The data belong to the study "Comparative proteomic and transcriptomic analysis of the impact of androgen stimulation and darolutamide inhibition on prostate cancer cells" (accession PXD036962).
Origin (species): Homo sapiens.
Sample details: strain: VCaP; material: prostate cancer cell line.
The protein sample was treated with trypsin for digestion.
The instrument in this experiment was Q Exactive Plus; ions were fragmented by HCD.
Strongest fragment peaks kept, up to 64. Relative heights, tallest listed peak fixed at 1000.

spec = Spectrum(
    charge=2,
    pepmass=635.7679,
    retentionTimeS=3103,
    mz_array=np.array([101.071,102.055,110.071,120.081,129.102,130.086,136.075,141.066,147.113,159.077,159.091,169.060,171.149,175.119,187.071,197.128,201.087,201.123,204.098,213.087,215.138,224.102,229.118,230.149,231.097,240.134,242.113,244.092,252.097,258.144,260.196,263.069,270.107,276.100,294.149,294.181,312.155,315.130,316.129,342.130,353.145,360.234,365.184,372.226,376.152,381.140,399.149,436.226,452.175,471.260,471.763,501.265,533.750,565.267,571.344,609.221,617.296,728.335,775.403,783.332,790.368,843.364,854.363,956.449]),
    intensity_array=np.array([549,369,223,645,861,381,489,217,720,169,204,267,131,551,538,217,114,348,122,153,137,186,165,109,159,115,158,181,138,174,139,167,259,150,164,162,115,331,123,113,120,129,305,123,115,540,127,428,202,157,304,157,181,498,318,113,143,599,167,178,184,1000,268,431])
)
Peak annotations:
m/z 147.113: y1 +K
m/z 294.149: y2 +M[+15.9949]
m/z 365.184: y3 +A
m/z 436.226: y4 +A
m/z 565.267: y5 +E
m/z 783.332: y6 +W[+31.9898]
m/z 854.363: y7 +A
m/z 187.071: b2 +EG
m/z 129.102: y1-H2O
m/z 130.086: y1-NH3
m/z 230.149: y2-CH4SO
m/z 372.226: y4-CH4SO
m/z 501.265: y5-CH4SO
m/z 790.368: y7-CH4SO
m/z 169.060: b2-H2O
m/z 270.107: b3-H2O
m/z 399.149: b4-H2O
m/z 102.055: a1
m/z 159.077: a2
m/z 159.091: immonium W
Peptide candidates:
* EGTEAW[+31.9898]EAAM[+15.9949]K, 0.90
Modified residues: dioxidation on W6 and oxidation on M10
Mass error: +2.3 ppm
Explained intensity: 36%
Bond coverage: 8 of 10
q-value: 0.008
Protein: Cytoplasmic dynein 1 heavy chain 1 (DYNC1H1, Q14204)
Protein positions: 541-551